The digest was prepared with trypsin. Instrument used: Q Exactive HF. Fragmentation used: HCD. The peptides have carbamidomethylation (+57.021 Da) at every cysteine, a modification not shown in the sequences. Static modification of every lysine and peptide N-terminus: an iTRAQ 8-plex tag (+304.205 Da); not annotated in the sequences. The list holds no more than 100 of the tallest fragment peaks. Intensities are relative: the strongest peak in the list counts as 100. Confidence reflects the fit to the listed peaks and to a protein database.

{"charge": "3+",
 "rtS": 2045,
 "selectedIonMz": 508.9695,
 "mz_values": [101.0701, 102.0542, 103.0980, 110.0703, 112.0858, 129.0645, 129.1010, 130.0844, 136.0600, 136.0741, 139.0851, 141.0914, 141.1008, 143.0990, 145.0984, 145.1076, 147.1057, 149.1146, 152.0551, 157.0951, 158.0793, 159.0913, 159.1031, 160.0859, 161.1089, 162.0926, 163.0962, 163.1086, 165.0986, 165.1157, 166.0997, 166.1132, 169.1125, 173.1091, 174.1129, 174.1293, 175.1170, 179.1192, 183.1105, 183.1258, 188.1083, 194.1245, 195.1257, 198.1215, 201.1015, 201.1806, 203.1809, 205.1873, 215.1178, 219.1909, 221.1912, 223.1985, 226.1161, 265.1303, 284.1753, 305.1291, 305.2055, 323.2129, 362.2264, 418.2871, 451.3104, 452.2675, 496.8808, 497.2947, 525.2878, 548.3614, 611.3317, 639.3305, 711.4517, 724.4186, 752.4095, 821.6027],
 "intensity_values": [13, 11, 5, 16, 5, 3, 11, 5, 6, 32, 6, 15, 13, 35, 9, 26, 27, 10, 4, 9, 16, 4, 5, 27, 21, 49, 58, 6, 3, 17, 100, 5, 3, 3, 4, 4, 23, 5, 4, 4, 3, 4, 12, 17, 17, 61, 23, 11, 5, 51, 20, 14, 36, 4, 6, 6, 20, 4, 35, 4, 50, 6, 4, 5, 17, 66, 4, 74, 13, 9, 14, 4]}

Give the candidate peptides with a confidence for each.
GYNLPQPK (almost certain, 99%)

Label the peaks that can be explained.
| m/z | ion |
|---|---|
| 101.0701 | imm Q |
| 136.0741 | imm Y |
| 305.2055 | whole tag |
| 362.2264 | b1 |
| 451.3104 | y1 |
| 497.2947 | a2 |
| 525.2878 | b2 |
| 548.3614 | y2 |
| 611.3317 | a3 |
| 639.3305 | b3 |
| 724.4186 | a4 |
| 752.4095 | b4 |

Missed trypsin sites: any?
None were missed.